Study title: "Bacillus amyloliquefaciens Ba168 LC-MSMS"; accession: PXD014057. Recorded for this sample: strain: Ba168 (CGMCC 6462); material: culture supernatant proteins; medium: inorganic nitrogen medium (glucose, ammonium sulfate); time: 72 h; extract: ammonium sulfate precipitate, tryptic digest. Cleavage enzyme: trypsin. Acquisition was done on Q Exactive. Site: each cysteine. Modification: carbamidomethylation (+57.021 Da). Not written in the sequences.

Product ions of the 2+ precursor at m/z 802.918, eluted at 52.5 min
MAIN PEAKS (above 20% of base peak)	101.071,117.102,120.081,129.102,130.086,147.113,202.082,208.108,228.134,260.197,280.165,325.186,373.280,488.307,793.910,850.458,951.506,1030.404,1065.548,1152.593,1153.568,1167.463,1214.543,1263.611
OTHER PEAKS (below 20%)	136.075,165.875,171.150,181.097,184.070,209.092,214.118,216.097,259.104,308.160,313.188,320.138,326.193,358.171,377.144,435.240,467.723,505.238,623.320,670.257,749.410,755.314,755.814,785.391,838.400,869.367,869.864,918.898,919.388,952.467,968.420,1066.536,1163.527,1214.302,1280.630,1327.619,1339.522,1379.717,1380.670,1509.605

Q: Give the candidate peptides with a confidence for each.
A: {"QPVQSNTTNFDILK": 0.99}

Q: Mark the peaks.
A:
- 101.071: a1+
- 120.081: imm F
- 129.102: y1-H2O+
- 130.086: y1-NH3+
- 147.113: y1+
- 184.070: int. SN-H2O
- 202.082: int. SN
- 208.108: b2-H2O+
- 209.092: b2-NH3+
- 216.097: int. QS
- 228.134: int. VQ
- 260.197: y2+
- 308.160: b3-NH3+
- 325.186: b3+
- 373.280: y3+
- 377.144: int. NFD
- 435.240: b4-H2O+
- 488.307: y4+
- 749.410: y6+
- 793.910: parent-H2O++
- 838.400: b8-H2O+
- 850.458: y7+
- 951.506: y8+
- 952.467: b9-H2O+
- 1065.548: y9+
- 1152.593: y10+
- 1214.543: b11-H2O+
- 1263.611: y11-NH3+
- 1280.630: y11+
- 1327.619: b12-H2O+
- 1379.717: y12+

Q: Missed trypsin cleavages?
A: No site was missed.

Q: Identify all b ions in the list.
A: b3.